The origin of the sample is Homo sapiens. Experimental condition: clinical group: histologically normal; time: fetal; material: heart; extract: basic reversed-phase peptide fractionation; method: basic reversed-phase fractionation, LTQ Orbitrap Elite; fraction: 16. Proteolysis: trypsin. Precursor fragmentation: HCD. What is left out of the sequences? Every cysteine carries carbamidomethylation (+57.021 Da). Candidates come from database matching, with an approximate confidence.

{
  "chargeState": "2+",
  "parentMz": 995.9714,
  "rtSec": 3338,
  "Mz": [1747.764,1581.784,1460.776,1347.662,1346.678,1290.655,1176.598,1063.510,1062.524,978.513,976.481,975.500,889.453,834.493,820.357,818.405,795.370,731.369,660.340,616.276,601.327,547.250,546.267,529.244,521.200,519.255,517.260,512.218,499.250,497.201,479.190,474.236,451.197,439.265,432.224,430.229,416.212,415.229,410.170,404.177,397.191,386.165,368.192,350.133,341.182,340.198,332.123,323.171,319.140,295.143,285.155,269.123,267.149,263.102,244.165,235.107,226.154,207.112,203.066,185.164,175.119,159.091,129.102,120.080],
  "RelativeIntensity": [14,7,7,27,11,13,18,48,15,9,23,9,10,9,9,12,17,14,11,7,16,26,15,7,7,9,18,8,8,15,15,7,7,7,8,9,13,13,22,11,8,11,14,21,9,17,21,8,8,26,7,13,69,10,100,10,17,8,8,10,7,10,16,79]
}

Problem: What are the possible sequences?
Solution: FFDSFGNLSSASAIMGN(+0.98)PK (confidence 0.99)

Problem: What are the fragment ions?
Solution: immonium F = 120.08 | y1-18 = 129.10 | int DS = 203.07 | int SF-28 = 207.11 | y2-18 = 226.15 | int SF = 235.11 | y2 = 244.17 | int FD = 263.10 | a2 = 267.15 | int GNL = 285.16 | b2 = 295.14 | int FGN = 319.14 | int FDS-18 = 332.12 | y3-18 = 341.18 | int FDS = 350.13 | b3 = 410.17 | y4 = 416.21 | int FGNL = 432.22 | b4-18 = 479.19 | b4 = 497.20 | y5 = 547.25 | y6 = 660.34 | y7 = 731.37 | y8 = 818.41 | y9 = 889.45 | y10 = 976.48 | y11 = 1063.51 | y12 = 1176.60 | y13 = 1290.66 | y14 = 1347.66 | y16 = 1581.78 | b17 = 1747.76

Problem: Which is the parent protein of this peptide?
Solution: Hemoglobin subunit gamma-2 (HBG2, P69892), residues 42 to 60; the same sequence is also encoded elsewhere (other genes: 1).